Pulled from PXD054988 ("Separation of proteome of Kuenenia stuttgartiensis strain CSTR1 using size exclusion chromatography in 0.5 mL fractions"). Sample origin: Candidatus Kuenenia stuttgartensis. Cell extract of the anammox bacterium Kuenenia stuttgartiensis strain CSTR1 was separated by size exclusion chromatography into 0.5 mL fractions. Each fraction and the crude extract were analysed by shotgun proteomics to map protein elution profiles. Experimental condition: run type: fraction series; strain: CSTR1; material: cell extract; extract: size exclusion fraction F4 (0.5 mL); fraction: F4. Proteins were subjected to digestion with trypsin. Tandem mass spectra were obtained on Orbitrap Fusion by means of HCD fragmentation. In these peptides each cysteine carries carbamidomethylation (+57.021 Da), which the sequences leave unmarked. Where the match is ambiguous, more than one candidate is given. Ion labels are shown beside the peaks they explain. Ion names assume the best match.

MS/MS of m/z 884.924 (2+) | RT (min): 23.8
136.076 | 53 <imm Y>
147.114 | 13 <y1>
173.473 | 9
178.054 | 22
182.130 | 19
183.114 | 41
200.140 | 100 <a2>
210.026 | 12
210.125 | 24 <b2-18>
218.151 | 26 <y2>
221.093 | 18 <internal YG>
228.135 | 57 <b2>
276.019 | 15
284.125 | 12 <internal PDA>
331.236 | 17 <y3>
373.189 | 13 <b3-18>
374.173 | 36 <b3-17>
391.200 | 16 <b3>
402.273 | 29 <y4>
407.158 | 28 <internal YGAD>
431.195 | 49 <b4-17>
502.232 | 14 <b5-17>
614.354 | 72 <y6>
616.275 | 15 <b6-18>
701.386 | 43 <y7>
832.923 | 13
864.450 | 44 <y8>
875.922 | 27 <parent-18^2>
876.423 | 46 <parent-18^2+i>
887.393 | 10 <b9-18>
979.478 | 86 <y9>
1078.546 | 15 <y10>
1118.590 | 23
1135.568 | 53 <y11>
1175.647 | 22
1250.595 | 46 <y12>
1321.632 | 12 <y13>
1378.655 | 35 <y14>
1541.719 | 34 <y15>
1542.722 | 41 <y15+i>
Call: QVYGADGVDYSPDALAK
Estimated probability: 0.99
PTMs: none
Molecular formula: C78H117N19O28
Theoretical neutral mass: 1767.8315 Da
Share of listed intensity explained: 86%
Backbone bonds with an ion: 14 of 16
Measured neutral mass: 1767.833 Da